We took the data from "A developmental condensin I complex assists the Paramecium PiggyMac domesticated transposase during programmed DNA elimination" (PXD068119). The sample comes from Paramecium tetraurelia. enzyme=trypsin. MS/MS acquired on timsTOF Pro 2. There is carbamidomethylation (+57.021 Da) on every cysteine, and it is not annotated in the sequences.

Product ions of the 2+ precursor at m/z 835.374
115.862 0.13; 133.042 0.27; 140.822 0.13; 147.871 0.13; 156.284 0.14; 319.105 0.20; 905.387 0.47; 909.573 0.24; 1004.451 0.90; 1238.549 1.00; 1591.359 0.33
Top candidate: TGCLSFVCANQQER
Confidence: 0.90
Other contenders: none in contention
Elemental formula: C67H108N22O24S2
Peak identities:
mz,ion
1238.549,b11
1004.451,y8
905.387,y7
133.042,C(cam) immonium
319.105,b3